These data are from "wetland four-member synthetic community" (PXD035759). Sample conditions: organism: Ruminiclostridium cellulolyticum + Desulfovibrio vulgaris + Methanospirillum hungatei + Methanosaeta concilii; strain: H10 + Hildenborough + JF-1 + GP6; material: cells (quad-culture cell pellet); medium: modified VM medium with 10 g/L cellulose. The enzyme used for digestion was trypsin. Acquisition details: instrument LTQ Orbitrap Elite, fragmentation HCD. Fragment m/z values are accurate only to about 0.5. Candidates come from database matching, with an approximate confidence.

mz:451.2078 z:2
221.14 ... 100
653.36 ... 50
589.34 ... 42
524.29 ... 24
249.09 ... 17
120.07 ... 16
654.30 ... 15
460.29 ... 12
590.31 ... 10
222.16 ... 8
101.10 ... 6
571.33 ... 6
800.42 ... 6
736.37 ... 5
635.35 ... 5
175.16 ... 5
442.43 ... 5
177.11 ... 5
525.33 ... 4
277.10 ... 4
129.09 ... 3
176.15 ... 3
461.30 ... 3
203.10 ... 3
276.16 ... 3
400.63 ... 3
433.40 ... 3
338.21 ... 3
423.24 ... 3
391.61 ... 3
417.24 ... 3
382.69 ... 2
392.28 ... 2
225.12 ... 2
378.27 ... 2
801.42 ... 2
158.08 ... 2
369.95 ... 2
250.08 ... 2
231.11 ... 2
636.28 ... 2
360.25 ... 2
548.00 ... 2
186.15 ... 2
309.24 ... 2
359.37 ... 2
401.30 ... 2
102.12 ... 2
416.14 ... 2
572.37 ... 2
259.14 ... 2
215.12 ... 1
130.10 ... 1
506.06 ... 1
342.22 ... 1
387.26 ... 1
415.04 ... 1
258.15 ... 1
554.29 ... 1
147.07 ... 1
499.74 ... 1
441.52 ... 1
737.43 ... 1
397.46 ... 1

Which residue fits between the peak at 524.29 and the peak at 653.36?
The two peaks differ by 129.07; this matches glutamate (E), residue mass 129.04.

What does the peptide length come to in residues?
Its length is 7 residues.

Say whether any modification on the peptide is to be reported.
Yes, this peptide carries oxidation on M5.

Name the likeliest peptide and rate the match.
TFETM[+15.9949]TR
Posterior probability: 99%

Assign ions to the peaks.
mz,ion
221.14,a2
653.36,y5
524.29,y4
249.09,b2
120.07,immonium F
654.30,y5 isotope
800.42,y6
635.35,y5-18
175.16,y1
525.33,y4 isotope
276.16,y2
423.24,y3
378.27,b3
801.42,y6 isotope
158.08,y1-17
231.11,b2-18
360.25,b3-18

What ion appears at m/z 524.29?
The peak at m/z 524.29 is assigned to y4, which represents the last 4 residues (TMTR), charge 1+.

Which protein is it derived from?
Phospho-2-dehydro-3-deoxyheptonate aldolase (Ccel_2071, B8I3Y3, Ruminiclostridium cellulolyticum), residues 241 to 247.

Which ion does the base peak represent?
m/z 221.14 is a2: the first 2 residues (TF), charge 1+, minus CO.

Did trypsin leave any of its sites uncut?
It has none.